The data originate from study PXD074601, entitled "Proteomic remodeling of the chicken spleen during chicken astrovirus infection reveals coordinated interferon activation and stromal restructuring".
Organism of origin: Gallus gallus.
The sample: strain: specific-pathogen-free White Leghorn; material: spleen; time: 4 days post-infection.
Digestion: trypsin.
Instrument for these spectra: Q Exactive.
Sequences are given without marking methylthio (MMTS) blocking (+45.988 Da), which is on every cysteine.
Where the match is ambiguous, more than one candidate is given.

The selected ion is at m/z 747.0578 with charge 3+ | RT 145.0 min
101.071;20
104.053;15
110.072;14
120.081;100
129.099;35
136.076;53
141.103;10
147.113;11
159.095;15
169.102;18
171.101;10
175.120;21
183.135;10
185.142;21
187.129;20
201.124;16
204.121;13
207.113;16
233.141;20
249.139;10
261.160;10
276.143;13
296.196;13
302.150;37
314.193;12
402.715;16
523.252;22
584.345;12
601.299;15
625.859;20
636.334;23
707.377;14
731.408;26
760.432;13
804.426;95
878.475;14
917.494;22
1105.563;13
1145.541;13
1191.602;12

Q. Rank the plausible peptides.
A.
* KENVIFFQQGMLPALGFDGK	0.99

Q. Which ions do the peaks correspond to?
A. 120.081 imm(F), 804.426 y8, 302.150 GML internal, 731.408 b6, 636.334 y6, 523.252 y5, 917.494 y9, 101.071 imm(Q), 402.715 y8 2+, 601.299 PALGFD internal, 104.053 imm(M), 707.377 y7, 878.475 b7, 1105.563 y11, 1191.602 b10, 584.345 b5, 147.113 y1, 261.160 IF internal

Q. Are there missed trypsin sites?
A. 1, after K1.